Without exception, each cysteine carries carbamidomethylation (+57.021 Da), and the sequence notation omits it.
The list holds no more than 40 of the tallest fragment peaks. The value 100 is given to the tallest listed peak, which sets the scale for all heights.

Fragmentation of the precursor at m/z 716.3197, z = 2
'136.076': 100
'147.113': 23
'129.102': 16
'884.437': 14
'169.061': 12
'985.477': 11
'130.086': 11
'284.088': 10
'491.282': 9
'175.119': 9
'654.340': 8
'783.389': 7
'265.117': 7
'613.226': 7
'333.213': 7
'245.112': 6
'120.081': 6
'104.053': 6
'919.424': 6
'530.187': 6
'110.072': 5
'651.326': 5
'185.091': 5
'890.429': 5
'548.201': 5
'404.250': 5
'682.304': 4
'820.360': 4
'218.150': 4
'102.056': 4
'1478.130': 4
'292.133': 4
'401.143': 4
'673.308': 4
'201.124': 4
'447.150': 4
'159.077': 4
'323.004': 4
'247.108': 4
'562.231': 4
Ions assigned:
136.076: immonium Y
147.113: y1
129.102: y1-H2O
884.437: y8
169.061: b2
985.477: y9
130.086: y1-NH3
284.088: b3
491.282: y5
654.340: y6
783.389: y7
265.117: int YT
333.213: y3
530.187: b5-H2O
548.201: b5
404.250: y4
102.056: immonium E
447.150: b4
159.077: int SA
247.108: int YT-H2O
Candidate: AN(-17.03)DYTTEYSASVK
Reliability: 0.75
Alternatives: something else (0.25)
Observed mass: 1430.625 Da

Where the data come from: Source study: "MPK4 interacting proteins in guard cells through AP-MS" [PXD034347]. Organism(s): Arabidopsis thaliana. Experimental condition: treatment: bait: anti-FLAG immunoprecipitation; extract: anti-FLAG immunoprecipitate. Digested with trypsin. Instrument used: Q Exactive. Fragmentation used: HCD.